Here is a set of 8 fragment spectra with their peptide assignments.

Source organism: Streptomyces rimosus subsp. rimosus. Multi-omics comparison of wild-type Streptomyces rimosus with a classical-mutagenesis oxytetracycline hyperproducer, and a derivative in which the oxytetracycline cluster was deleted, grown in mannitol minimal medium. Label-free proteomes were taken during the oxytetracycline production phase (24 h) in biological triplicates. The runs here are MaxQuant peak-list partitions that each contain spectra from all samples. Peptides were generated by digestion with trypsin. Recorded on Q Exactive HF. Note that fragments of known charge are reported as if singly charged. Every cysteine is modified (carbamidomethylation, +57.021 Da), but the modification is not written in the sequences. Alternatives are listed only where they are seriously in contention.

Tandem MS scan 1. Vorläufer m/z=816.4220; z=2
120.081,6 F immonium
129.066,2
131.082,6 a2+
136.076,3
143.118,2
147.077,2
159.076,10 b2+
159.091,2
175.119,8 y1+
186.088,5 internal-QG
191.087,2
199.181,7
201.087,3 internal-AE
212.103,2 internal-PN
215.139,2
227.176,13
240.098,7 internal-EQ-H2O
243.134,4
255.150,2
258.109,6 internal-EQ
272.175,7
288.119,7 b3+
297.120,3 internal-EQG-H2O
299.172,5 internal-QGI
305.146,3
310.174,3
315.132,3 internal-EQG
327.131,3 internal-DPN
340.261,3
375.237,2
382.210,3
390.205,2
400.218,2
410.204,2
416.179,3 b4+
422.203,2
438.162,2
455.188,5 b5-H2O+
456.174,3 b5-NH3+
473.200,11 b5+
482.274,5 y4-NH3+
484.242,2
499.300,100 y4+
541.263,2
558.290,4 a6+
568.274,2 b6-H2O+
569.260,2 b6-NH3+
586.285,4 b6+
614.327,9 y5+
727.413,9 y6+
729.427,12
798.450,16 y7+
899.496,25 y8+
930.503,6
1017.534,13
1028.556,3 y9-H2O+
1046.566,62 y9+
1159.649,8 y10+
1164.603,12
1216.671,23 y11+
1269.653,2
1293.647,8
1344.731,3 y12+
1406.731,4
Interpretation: SAEQGIFTALDPNIR [confident]
Elemental formula: C71H114N20O24; Protein match: 2-dehydro-3-deoxygluconokinase (kdgK4, A0ABY3ZB61); Organism: Streptomyces rimosus; Residues the ladder does not order: S1-A2, P12-I14

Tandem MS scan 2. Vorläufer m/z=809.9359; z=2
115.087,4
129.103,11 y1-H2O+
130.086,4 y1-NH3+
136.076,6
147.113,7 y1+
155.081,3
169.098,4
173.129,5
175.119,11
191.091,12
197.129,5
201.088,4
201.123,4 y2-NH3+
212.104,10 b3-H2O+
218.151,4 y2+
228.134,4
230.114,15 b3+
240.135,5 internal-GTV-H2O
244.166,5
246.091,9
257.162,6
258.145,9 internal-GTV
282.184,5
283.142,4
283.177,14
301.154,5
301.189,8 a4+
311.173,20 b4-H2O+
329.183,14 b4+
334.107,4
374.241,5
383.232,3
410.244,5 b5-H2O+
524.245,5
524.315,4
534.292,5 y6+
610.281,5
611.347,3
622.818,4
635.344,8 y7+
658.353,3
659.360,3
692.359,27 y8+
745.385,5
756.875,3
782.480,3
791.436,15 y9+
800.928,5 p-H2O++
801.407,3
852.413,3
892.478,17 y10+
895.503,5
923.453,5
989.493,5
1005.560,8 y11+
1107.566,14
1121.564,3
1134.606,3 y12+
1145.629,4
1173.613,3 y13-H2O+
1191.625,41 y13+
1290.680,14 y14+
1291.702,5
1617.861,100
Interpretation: AGTVVGELTVGTGSTAAK [confident]
Elemental formula: C68H119N19O26; Protein match: D-alanyl-D-alanine carboxypeptidase DacF (dacF, A0ABY3Z4N3); Organism: Streptomyces rimosus; Residues the ladder does not order: A1-T3, G13-A16

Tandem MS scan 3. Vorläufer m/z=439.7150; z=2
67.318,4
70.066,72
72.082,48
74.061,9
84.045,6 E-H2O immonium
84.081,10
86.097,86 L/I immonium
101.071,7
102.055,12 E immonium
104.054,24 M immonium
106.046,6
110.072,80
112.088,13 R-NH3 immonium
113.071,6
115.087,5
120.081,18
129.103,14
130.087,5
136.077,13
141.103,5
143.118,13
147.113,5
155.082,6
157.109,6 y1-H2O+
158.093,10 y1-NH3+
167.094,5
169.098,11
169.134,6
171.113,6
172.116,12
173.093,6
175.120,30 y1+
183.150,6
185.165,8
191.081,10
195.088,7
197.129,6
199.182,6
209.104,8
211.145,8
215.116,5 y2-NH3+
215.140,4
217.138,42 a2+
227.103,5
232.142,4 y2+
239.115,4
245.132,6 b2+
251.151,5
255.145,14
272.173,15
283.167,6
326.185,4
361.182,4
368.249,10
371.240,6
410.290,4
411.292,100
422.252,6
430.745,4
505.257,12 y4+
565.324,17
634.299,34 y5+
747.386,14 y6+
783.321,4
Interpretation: MLECLGR [confident]
Elemental formula: C35H63N11O11S2; Protein match: Ribonuclease E (rne, A0ABY3Z6B9); Organism: Streptomyces rimosus; Residues the ladder does not order: C4-L5

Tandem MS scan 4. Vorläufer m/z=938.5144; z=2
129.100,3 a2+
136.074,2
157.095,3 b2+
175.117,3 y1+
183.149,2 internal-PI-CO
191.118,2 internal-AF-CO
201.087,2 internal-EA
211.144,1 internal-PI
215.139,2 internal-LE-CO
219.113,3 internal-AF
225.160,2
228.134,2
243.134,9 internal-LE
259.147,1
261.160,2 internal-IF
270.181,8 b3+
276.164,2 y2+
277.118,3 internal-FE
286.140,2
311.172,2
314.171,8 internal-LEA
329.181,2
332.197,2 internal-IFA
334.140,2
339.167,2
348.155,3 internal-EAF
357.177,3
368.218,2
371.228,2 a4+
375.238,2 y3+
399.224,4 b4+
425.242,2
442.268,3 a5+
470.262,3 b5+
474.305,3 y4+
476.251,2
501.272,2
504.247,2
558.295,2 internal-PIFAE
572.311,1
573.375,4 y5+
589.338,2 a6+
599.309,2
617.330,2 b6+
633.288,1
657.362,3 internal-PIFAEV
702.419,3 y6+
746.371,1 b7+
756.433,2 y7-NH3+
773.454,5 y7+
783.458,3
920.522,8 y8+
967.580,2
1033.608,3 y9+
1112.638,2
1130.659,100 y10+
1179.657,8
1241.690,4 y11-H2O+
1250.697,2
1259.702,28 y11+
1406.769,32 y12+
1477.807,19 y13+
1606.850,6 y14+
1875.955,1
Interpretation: GVLEAFEPIFAEVVVTR [confident]
Elemental formula: C88H138N20O25; Protein match: tetrahydrofolate synthase (fgs, A0ABY3Z699); Organism: Streptomyces rimosus; Residues the ladder does not order: G1-V2

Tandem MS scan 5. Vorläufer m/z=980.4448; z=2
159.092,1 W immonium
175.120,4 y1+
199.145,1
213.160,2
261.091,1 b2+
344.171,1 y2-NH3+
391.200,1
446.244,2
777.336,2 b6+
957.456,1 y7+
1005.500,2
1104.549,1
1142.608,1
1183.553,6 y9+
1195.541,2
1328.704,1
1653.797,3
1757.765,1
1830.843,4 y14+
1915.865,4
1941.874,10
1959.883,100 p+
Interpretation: EMMTQRPENYATFWR [probable]
Elemental formula: C86H126N24O25S2; Protein match: Chaperone protein HtpG (htpG, A0ABY3Z9B6); Organism: Streptomyces rimosus; Residues the ladder does not order: M3-R6, P7-E8, N9-W14

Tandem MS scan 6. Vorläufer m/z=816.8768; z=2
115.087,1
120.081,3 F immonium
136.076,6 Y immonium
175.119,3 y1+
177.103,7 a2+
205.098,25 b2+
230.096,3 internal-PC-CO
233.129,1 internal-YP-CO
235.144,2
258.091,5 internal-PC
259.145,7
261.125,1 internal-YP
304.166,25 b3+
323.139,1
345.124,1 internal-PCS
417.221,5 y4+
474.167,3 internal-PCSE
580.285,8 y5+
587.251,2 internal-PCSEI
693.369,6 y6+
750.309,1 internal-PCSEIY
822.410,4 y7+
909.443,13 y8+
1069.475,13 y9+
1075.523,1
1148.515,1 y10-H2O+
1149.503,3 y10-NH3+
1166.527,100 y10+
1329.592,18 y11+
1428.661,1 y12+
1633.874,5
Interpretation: GFVYPCSEIYGGQR [confident]
Elemental formula: C73H105N19O22S; Protein match: Glycine--tRNA ligase (glyQS, A0ABY3Z8X4); Organism: Streptomyces rimosus; Residues the ladder does not order: G1-F2, G11-Q13

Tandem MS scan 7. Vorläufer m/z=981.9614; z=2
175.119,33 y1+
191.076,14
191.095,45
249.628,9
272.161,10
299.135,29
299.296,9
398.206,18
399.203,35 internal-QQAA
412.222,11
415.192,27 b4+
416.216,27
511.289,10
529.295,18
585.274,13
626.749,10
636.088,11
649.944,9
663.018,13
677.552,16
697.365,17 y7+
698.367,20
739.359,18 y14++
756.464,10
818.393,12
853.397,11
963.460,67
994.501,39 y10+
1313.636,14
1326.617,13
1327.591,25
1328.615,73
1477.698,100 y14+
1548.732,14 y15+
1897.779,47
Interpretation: SQQAAPQEEPAEPEAAGPR [probable]
Elemental formula: C81H127N25O32; Protein match: Tryptophan 2,3-dioxygenase (kynA, A0ABY3Z3C3); Organism: Streptomyces rimosus; Residues the ladder does not order: S1-A4, P6-E9, P10-E12, P13-P18

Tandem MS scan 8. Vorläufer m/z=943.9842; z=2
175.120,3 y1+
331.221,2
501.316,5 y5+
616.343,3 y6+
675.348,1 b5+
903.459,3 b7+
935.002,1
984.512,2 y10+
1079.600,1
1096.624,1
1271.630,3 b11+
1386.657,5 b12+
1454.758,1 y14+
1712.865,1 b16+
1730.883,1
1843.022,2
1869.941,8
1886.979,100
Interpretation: RFELEVEGPVDDAALAR [probable]
Elemental formula: C82H131N23O28; Protein match: Phosphoribosylformylglycinamidine synthase subunit PurS (purS, A0ABY3Z3E5); Organism: Streptomyces rimosus; Residues the ladder does not order: R1-E3, L4-E5, V6-E7, G8-D11, A13-A16